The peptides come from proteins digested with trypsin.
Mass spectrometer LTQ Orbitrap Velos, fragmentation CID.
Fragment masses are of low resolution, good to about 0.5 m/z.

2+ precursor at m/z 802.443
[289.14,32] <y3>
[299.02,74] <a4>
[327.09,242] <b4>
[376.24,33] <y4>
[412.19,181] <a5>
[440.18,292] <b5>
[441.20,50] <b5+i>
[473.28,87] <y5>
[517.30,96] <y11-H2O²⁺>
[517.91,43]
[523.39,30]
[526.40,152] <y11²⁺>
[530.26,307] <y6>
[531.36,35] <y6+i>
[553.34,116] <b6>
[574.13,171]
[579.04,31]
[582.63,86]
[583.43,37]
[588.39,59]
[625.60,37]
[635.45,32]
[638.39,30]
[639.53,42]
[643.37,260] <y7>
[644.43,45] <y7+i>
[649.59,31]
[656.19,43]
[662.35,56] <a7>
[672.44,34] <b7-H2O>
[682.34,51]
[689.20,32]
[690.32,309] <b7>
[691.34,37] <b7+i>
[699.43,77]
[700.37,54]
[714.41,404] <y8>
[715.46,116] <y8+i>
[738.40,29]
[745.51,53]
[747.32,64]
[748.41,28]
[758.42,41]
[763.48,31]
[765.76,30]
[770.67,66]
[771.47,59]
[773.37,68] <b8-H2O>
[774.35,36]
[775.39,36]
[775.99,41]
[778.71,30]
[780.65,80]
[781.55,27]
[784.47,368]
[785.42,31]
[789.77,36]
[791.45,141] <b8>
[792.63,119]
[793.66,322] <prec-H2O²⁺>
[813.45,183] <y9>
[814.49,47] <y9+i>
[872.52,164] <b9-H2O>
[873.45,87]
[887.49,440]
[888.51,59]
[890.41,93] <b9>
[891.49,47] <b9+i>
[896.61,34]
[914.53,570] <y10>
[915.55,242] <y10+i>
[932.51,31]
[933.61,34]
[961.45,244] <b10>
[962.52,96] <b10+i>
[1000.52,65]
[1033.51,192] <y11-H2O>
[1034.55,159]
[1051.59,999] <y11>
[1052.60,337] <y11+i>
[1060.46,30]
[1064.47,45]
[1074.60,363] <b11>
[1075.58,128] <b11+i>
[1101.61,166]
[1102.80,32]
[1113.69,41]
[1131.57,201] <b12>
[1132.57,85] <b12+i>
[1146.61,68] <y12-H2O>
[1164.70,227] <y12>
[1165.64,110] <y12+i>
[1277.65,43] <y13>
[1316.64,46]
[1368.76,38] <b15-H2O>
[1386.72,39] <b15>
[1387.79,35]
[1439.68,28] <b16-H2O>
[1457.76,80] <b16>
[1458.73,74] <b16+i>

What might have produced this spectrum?
[Gln->pyro-Glu]-QSGAIIHTVALGPSAAK
Estimated confidence: 99%

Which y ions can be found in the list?
y3, y4, y5, y6, y7, y8, y9, y10, y11, y12 and y13.